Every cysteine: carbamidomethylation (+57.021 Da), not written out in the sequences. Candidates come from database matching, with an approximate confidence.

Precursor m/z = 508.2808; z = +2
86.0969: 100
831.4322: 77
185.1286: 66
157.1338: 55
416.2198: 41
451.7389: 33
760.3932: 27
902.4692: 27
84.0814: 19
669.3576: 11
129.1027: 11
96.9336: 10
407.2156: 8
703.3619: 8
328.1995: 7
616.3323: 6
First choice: IAAGSSRPEK, high
Modified residues: none
Elemental formula: C42H74N14O15
Monoisotopic mass: 1014.5458 Da
Precursor mass error: +1.2 ppm
Matched intensity: 92%
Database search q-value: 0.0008
Order not shown by the fragments: G4-K10
Assignments: immonium K-NH3 at 84.0814, immonium L/I at 86.0969, y1-H2O+ at 129.1027, a2+ at 157.1338, b2+ at 185.1286, y8-H2O++ at 407.2156, y8++ at 416.2198, y9++ at 451.7389, y7+ at 760.3932, y8+ at 831.4322, y9+ at 902.4692

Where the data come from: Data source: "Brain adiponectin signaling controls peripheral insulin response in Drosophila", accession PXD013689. The sample analysed here came from Drosophila melanogaster. Co-immunoprecipitation mass spectrometry was used to find endogenous interactors of the Drosophila adiponectin receptor (AdipoR). Myc-tagged AdipoR was pulled down with anti-Myc beads from larvae that express it ubiquitously. Wild-type larvae and larvae expressing an unrelated Myc-tagged seven-pass membrane protein (Smo-myc) served as negative controls, and co-expression with human adiponectin served as a positive control, each in triplicate. Anti-Myc µMACS immunoprecipitation from whole larval lysate, SDS elution, trypsin digestion, nanoLC-MS/MS on EASY-nLC 1000 with Q Exactive Plus; Mascot/Proline identification, spectral-count quantification with an edgeR negative-binomial test. Sample details: material: whole larvae lysate; extract: anti-Myc immunoprecipitation. Digested with trypsin.